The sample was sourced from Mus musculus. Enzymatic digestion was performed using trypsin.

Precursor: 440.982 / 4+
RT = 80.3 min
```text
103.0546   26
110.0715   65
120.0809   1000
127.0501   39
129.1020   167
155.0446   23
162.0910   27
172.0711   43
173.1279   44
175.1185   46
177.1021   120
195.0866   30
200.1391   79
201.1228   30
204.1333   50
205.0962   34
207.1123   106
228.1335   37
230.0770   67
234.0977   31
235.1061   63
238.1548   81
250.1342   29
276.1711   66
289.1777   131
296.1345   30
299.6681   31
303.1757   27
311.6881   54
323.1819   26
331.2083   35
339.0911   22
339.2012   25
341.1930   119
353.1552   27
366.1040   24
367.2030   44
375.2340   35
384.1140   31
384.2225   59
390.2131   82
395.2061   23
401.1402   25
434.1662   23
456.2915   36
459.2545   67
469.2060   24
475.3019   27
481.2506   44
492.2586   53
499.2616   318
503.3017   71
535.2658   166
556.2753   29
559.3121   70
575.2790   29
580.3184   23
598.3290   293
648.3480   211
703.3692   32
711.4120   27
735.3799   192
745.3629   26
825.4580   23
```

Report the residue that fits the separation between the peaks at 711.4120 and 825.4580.
The step is 114.0460; asparagine (N) has residue mass 114.0429 and matches it.

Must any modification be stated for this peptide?
No, none.

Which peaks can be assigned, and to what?
y2 +GK 204.1333; y3 +H 341.1930; y5 +GT 499.2616; y5^2 250.1342; y6 +V 598.3290; y6^2 299.6681; y7 +I 711.4120; y8 +N 825.4580; y11^2 +GND 556.2753; b2 +FK 276.1711; b3 +N 390.2131; b4 +I 503.3017; y1-H2O 129.1020; y3-H2O 323.1819; y5-H2O 481.2506; y6-H2O 580.3184; a4 475.3019; internal GN 172.0711; internal FG-CO 177.1021; internal HG 195.0866; internal NI-CO 200.1391; internal FG 205.0962; internal NI 228.1335; internal ND 230.0770; internal GTH 296.1345; internal GTHG 353.1552; internal NIVG 384.2225; internal VGTH 395.2061; internal GNDN 401.1402; internal FGND 434.1662; immonium H 110.0715; immonium F 120.0809

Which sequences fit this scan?
  FKNIFGNDNIVGTHGK | 99%
Likely also present: FSLC(+57.02)SIR/2 at m/z 441.73, with y1 175.1185; b2 235.1061; y3 375.2340; y4 535.2658; y5 648.3480; y6 735.3799